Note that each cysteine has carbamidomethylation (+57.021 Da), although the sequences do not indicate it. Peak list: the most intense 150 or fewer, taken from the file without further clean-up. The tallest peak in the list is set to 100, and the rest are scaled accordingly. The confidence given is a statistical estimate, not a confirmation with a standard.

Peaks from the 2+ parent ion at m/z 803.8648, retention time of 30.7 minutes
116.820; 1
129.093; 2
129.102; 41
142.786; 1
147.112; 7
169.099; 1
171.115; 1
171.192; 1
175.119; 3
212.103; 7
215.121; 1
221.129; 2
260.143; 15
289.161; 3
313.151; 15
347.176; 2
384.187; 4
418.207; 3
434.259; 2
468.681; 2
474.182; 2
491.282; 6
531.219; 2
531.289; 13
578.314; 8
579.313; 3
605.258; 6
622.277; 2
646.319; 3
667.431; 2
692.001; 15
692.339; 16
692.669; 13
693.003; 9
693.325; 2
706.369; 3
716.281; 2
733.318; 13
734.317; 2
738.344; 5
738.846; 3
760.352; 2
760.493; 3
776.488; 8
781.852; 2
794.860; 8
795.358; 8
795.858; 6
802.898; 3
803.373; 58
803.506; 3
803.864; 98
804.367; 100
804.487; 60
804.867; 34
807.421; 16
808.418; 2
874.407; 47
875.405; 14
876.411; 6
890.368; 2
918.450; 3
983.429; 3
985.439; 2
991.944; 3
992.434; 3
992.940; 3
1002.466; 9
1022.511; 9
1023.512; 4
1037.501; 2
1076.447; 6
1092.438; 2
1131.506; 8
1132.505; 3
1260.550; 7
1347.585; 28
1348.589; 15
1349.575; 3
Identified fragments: y1 +R 175.119, y2 +N 289.161, y3 +E 418.207, y4 +L 531.289, y5 +D 646.319, y7 +PM 874.407, y8 +Q 1002.466, y9 +E 1131.506, y10 +E 1260.550, y11 +S 1347.585, y12++ +K 738.344, b2 +MK 260.143, b3 +S 347.176, b5 +EE 605.258, b6 +Q 733.318, b9 +PMD 1076.447, y8-NH3 985.439, y10-NH3++ 622.277, b6-NH3 716.281, parent-H2O++ 794.860, parent++ 803.864, internal SEEQ 474.182, b6 M+1 734.317, y12++ M+1 738.846, parent-H2O++ M+1 795.358, parent-H2O++ M+2 795.858, parent++ M+1 804.367, parent++ M+2 804.867, y7 M+1 875.405, y7 M+2 876.411, y9 M+1 1132.505, y11 M+1 1348.589
Assignment: MKSEEQPMDLENR
Confidence: confident
Could also be: none
PTMs: none
Formula: C64H107N19O25S2
Calculated mass: 1605.7127 Da
Species: Homo sapiens
Precursor neutral mass: 1605.715 Da
Order not fixed by the main ion series: P7-M8

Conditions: Origin (species): Homo sapiens. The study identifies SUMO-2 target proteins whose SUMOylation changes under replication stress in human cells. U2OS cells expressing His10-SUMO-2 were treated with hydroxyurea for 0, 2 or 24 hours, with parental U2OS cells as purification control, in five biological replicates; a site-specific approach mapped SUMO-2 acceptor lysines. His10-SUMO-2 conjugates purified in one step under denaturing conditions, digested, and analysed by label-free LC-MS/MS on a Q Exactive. The sample: strain: U2OS; treatment: hydroxyurea; time: 2 h; extract: His10-SUMO-2 conjugate purification (denaturing). Digestion protease: trypsin. Ions fragmented via HCD.